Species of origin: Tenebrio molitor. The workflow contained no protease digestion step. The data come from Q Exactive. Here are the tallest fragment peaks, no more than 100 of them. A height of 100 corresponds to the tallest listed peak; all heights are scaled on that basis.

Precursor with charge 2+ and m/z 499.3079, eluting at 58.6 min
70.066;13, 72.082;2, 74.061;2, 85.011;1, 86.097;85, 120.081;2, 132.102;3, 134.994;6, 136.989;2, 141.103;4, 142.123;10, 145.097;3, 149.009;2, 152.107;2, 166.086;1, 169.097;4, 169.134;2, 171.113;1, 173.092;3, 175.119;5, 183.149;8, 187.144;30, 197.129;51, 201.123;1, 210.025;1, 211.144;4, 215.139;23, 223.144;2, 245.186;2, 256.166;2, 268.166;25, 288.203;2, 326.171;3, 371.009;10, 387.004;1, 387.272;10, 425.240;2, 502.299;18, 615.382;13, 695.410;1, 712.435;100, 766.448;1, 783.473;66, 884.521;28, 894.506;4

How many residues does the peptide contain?
9 amino acid residues.

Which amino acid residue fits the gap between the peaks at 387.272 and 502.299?
The residue matching the gap of 115.027 is aspartate (D), residue mass 115.027.

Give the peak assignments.
70.07 -> immonium P; 72.08 -> immonium V; 74.06 -> immonium T; 86.10 -> immonium L/I; 141.10 -> int(AP-CO); 145.10 -> int(TA-CO); 169.10 -> int(AP); 173.09 -> int(TA); 175.12 -> y1; 183.15 -> int(PI-CO); 187.14 -> a2; 197.13 -> b2-H2O; 211.14 -> int(PI); 215.14 -> b2; 268.17 -> b3-H2O; 288.20 -> y2; 326.17 -> int(PID); 387.27 -> y3; 425.24 -> int(PIDV); 502.30 -> y4; 615.38 -> y5; 695.41 -> y6-NH3; 712.44 -> y6; 766.45 -> y7-NH3; 783.47 -> y7; 884.52 -> y8

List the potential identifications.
{"ITAPIDVLR": "99%"}

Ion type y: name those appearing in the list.
y1, y2, y3, y4, y5, y6, y7 and y8.

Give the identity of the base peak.
The peak at m/z 712.435 is the ion y6, which here means the last 6 residues (PIDVLR), charge 1+.